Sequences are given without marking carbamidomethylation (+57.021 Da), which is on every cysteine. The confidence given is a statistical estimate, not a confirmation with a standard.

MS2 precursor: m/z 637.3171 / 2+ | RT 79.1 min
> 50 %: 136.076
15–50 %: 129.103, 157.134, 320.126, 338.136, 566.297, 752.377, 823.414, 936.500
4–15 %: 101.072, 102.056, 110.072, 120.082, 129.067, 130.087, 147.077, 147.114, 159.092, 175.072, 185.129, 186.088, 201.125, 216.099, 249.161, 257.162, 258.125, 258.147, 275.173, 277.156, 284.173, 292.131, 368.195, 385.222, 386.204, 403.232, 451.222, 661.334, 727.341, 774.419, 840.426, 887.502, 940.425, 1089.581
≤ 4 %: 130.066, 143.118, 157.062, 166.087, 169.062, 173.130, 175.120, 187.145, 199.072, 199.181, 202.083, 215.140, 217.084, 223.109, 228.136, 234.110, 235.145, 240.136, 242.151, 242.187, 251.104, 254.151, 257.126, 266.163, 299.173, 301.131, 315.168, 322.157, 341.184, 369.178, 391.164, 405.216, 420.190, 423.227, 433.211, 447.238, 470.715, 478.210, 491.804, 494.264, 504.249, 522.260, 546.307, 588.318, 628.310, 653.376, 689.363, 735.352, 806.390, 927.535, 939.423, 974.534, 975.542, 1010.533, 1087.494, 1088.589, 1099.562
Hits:
1) SSYLAWYQQK [almost certain, 99%]
Molecular formula: C60H84N14O17; Theoretical neutral mass: 1272.6139 Da; Matched intensity: 70%
Peak annotations:
147.114	y1 +K
275.173	y2 +Q
403.232	y3 +Q
566.297	y4 +Y
752.377	y5 +W
823.414	y6 +A
936.500	y7 +L
1099.562	y8 +Y
175.072	b2 +SS
338.136	b3 +Y
451.222	b4 +L
522.260	b5 +A
129.103	y1-18
130.087	y1-17
257.162	y2-18
258.147	y2-17
385.222	y3-18
386.204	y3-17
735.352	y5-17
806.390	y6-17
157.062	b2-18
320.126	b3-18
433.211	b4-18
504.249	b5-18
147.077	a2
423.227	a4
494.264	a5
628.310	precursor-18^2
157.134	internal-LA-28
185.129	internal-LA
223.109	internal-SY-28
249.161	internal-YL-28
251.104	internal-SY
257.126	internal-QQ
258.125	internal-AW
277.156	internal-YL
292.131	internal-YQ
420.190	internal-YQQ
478.210	internal-WYQ
101.072	Imm-Q
136.076	Imm-Y
159.092	Imm-W

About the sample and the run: Taxon: Homo sapiens. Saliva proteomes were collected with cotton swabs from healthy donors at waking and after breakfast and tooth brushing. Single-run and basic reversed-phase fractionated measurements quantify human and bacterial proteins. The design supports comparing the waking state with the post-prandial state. Sample conditions: material: saliva; clinical group: healthy; fraction: 4. The data were collected using HCD fragmentation.